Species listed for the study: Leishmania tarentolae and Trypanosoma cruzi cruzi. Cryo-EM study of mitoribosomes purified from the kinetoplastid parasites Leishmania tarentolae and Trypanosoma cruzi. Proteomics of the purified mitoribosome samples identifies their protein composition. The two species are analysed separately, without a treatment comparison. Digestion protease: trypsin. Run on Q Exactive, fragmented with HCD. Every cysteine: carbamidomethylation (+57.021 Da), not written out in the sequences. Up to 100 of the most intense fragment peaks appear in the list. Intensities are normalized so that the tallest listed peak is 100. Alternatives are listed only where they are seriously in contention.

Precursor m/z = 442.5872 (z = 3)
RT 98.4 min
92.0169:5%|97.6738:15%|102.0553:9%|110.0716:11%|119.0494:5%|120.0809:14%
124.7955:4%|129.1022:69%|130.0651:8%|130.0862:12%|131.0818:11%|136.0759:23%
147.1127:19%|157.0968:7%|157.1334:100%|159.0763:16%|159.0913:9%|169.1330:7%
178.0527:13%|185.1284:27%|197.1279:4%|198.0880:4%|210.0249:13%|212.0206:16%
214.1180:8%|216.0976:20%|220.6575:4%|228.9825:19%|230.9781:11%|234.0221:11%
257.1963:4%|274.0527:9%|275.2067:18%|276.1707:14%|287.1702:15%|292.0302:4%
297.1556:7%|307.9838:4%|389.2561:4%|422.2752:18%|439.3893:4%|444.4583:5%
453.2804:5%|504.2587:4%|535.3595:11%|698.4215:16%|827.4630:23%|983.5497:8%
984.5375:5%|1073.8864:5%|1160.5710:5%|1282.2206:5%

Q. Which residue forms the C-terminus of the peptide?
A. Residue: lysine (K).

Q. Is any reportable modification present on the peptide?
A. No, none.

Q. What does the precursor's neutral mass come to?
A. 1324.740 Da, where the mass equals 3 times (m/z − 1.00728).

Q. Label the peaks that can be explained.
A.
y1 +K 147.1127
y2 +K 275.2067
y3 +F 422.2752
y4 +L 535.3595
y5 +Y 698.4215
y6 +E 827.4630
y8 +GV 983.5497
b2 +AL 185.1284
y1-H2O 129.1022
y1-NH3 130.0862
y2-H2O 257.1963
a2 157.1334
int(TG-CO) 131.0818
int(GV) 157.0968
int(TG) 159.0763
int(TGG-H2O) 198.0880
int(GGV) 214.1180
int(TGG) 216.0976
int(FK) 276.1707
int(LFK) 389.2561
imm(E) 102.0553
imm(F) 120.0809
imm(Y) 136.0759

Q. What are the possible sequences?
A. ALTGGVEYLFKK
Est. probability: 99%

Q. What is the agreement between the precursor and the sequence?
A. Error in ppm: +0.5 (calculated m/z 442.5870).

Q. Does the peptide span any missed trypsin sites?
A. Cleavage did not occur after K11; the total is 1.

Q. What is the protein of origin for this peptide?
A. Dihydrolipoyl dehydrogenase (LtaPh_3235200, A0A640KRD1, Leishmania tarentolae), residues 103 to 114.

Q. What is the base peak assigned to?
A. Identity of m/z 157.1334: a2 - the first 2 residues (AL), charge 1+, minus CO.